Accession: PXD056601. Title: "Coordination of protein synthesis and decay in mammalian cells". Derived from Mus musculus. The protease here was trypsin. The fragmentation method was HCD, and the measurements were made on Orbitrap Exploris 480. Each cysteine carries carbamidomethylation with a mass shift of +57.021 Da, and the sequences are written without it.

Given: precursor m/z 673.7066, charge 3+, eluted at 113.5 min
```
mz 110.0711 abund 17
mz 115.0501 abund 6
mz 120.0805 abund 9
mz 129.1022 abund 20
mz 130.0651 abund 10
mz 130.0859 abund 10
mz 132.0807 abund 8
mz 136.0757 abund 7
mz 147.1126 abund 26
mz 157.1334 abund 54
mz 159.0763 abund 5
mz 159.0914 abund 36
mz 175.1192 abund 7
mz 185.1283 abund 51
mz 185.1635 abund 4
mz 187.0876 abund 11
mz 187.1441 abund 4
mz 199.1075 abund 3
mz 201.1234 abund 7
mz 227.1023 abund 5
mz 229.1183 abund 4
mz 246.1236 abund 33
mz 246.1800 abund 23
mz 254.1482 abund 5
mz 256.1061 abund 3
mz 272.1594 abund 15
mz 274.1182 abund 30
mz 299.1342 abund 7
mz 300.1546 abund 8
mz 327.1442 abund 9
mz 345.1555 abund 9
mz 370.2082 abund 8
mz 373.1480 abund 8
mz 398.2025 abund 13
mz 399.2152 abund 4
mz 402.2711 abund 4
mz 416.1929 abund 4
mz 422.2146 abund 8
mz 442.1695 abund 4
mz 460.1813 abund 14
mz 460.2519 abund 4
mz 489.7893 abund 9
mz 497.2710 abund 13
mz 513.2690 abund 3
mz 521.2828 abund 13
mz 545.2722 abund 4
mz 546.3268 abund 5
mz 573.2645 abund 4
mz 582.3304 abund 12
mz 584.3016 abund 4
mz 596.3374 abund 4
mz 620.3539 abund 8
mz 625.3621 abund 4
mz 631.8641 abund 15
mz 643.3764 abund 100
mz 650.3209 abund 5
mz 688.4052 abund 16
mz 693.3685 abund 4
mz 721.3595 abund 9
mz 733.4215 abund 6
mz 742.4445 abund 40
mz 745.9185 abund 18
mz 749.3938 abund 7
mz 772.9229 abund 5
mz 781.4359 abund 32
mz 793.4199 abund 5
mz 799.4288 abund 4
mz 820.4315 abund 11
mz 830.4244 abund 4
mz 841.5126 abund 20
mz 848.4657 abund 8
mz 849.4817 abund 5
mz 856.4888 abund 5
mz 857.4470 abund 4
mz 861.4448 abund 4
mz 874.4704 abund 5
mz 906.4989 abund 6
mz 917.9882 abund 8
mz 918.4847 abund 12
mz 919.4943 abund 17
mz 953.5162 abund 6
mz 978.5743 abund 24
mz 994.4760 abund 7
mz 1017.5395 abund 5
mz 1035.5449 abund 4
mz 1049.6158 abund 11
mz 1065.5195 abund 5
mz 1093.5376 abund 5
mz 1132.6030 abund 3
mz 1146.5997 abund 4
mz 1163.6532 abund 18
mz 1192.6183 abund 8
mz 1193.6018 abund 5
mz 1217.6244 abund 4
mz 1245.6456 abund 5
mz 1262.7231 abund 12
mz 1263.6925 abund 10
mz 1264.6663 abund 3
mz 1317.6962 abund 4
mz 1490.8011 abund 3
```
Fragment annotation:
147.1126  y1
246.1800  y2
402.2711  y4
546.3268  y6
643.3764  y7
742.4445  y8
841.5126  y9
978.5743  y10
489.7893  y10^2
1049.6158  y11
1163.6532  y12
582.3304  y12^2
1262.7231  y13
631.8641  y13^2
688.4052  y14^2
745.9185  y15^2
781.4359  y16^2
874.4704  y17^2
917.9882  y18^2
953.5162  y19^2
185.1283  b2
272.1594  b3
129.1022  y1-H2O
130.0859  y1-NH3
625.3621  y7-H2O
772.9229  y16-NH3^2
254.1482  b3-H2O
157.1334  a2
159.0763  int. AS
201.1234  int. DI-CO
229.1183  int. DI
246.1236  int. SW-CO
256.1061  int. SW-H2O
274.1182  int. SW
299.1342  int. PGSG
300.1546  int. ADI
327.1442  int. ASW-H2O
345.1555  int. ASW
373.1480  int. WAD
398.2025  int. PGSGV
416.1929  int. ASWA
422.2146  int. VNAH
460.1813  int. SWAD
497.2710  int. PGSGVV
110.0711  immonium H
159.0914  immonium W
918.4847  y18^2 isotope
Top hit: IASWADIVNAHVVPGSGVVK
Certainty: 0.99
Alternatives: none
Calculated mass: 2018.0949 Da; Precursor mass error: +1.5 ppm; Intensity explained: 72%; Bonds covered: 17 of 19; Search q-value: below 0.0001; Precursor neutral mass: 2018.098 Da; Order not fixed by the main ion series: G15-S16, G17-V18